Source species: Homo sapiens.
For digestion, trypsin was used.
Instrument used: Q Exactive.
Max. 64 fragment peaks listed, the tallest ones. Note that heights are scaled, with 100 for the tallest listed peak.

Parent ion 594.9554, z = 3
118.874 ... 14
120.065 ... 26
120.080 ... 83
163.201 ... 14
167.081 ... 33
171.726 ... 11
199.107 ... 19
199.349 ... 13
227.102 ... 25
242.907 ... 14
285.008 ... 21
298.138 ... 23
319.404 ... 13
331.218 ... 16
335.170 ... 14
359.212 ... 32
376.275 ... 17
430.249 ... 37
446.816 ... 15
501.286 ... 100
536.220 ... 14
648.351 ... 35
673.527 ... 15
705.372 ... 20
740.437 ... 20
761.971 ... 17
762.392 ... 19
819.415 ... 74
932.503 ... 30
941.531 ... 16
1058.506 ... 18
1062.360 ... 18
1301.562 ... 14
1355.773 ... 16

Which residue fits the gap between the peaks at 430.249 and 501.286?
Gap of 71.037 observed, consistent with residue mass 71.037 for alanine (A).

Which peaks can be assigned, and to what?
120.065 (y(1)), 120.080 (immonium F), 199.107 (int(PE-CO)), 227.102 (int(PE)), 298.138 (int(PEA)), 331.218 (a(1)), 359.212 (b(1)), 430.249 (b(2)), 501.286 (b(3)), 648.351 (b(4)), 705.372 (b(5)), 762.392 (b(6)), 819.415 (b(7)), 932.503 (b(8))

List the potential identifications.
(+229.16)-EAAFGGGLLS(+79.97)PGPEAT (98%)

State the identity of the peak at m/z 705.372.
Identity of m/z 705.372: b(5) - the first 5 residues (EAAFG), charge 1+.